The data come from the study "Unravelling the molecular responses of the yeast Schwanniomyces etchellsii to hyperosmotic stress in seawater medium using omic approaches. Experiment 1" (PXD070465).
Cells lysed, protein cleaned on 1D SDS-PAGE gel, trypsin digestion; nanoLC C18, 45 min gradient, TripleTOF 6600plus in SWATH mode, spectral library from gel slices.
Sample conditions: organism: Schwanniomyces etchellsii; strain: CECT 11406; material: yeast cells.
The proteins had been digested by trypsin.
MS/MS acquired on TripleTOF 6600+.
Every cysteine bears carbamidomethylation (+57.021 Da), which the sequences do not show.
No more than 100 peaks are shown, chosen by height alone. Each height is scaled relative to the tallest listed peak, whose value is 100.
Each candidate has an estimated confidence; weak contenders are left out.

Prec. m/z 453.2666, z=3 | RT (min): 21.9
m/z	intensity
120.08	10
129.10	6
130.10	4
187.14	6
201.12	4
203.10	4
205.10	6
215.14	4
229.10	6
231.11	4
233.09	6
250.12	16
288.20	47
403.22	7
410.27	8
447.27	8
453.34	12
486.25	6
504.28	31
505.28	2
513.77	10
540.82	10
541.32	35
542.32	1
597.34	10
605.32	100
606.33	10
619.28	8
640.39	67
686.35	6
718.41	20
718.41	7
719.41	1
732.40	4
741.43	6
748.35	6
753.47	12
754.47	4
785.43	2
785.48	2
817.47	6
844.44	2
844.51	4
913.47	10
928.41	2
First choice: AKLPMVITTDLR
P(correct): 99%
Competing matches: -
Chemical formula: C60H108N16O17S
Precursor error: -1.4 ppm
Matched intensity: 66%
Cleavages seen: 6 of 11
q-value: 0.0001
Ion assignments: 203.10 (internal-TT), 229.10 (internal-PM), 288.20 (y2), 410.27 (b4), 447.27 (precursor-H2O 3+), 504.28 (y4), 505.28 (y4 M+1), 541.32 (b5), 542.32 (b5 M+1), 605.32 (y5), 606.33 (y5 M+1), 640.39 (b6), 718.41 (y6), 719.41 (y6 M+1), 753.47 (b7), 817.47 (y7)